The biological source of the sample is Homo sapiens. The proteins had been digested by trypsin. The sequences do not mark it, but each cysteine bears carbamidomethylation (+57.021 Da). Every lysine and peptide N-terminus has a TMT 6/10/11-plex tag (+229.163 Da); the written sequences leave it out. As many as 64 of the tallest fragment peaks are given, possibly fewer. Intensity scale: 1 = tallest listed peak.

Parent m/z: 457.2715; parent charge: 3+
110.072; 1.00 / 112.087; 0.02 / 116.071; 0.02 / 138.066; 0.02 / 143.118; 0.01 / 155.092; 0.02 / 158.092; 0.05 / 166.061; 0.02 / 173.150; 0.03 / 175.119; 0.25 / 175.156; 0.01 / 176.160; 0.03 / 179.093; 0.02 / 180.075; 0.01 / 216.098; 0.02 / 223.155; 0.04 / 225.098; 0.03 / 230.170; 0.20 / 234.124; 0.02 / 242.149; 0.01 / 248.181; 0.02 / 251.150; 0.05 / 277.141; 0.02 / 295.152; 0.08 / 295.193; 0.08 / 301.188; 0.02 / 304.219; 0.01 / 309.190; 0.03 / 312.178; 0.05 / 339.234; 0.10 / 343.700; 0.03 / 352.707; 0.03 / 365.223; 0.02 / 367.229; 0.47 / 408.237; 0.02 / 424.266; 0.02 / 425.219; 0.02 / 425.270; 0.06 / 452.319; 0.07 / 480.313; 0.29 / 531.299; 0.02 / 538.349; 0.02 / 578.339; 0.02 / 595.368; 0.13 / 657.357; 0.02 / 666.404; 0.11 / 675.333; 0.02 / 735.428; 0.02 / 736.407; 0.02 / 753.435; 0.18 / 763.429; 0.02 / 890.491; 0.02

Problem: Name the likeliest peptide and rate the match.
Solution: HLHSAGIIHR
Probability correct: 0.99

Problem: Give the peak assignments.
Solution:
ion	m/z
immonium H	110.072
immonium R-NH3	112.087
y1-NH3	158.092
y1	175.119
internal SAG	216.098
internal LH-CO	223.155
internal HS	225.098
intact tag	230.170
internal AGI	242.149
internal LH	251.150
y2-NH3	295.152
b3²⁺	309.190
y2	312.178
a1	339.234
b4-H2O²⁺	343.700
b4²⁺	352.707
b1	367.229
y3-NH3	408.237
a2	452.319
b2	480.313
y4	538.349
y5-NH3	578.339
y5	595.368
y6	666.404
y7-H2O	735.428
y7-NH3	736.407
y7	753.435
y8	890.491

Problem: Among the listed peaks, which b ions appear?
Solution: b1, b2, b3 and b4.

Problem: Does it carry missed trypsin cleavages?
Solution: No site was missed.

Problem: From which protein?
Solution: Mitogen-activated protein kinase 8 (MAPK8, P45983), residues 141 to 150 (shared; other genes: 2).

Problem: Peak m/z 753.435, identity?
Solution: It is y7 at m/z 753.435: the last 7 residues (SAGIIHR), charge 1+.